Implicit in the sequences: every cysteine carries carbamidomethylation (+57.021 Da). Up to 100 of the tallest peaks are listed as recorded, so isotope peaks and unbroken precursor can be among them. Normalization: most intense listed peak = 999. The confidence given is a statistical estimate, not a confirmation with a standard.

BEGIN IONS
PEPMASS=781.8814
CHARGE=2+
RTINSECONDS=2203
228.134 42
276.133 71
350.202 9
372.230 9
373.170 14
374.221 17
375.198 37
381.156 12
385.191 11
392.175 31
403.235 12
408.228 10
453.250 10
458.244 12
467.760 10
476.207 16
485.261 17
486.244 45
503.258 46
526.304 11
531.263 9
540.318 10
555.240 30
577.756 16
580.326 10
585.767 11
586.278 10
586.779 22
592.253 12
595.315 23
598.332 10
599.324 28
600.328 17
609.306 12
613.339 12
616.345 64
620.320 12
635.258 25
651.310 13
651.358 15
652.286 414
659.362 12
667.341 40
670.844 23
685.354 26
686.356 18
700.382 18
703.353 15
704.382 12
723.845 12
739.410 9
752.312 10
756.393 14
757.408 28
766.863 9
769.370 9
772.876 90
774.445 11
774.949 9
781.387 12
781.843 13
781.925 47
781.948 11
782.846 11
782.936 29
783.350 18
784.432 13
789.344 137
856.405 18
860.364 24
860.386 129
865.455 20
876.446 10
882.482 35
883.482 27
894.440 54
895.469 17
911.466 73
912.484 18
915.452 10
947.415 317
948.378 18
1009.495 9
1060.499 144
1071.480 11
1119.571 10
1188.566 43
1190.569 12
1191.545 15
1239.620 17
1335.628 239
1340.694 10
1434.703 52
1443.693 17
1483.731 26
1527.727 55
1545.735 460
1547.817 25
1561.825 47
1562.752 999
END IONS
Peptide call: QVFQLSAHPYGCR (0.99)
Modifications: only the fixed ones; Chemical formula: C69H103N21O19S; Monoisotopic mass: 1561.7460 Da; Error: +1.4 ppm; Explained intensity: 67%; Cleavages seen: 10 of 12
Peak assignments: 228.134 (b2), 276.133 (FQ internal), 375.198 (b3), 392.175 (y3), 486.244 (b4-NH3), 503.258 (b4), 555.240 (y4), 585.767 (y10-H2O 2+), 586.278 (y10-NH3 2+), 598.332 (b5-H2O), 599.324 (b5-NH3), 600.328 (b5-NH3 isotope), 616.345 (b5), 635.258 (y5-NH3), 652.286 (y5), 685.354 (b6-H2O), 686.356 (b6-H2O isotope), 756.393 (b7-H2O), 772.876 (parent-H2O 2+), 789.344 (y6), 860.386 (y7), 883.482 (a8), 894.440 (b8-NH3), 911.466 (b8), 947.415 (y8), 1060.499 (y9), 1188.566 (y10), 1335.628 (y11), 1434.703 (y12), 1562.752 (parent)

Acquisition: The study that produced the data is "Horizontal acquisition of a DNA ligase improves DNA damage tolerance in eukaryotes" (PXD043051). The sample material stems from Adineta vaga. Enzymatic digestion was performed using trypsin. Acquisition was done on timsTOF Pro.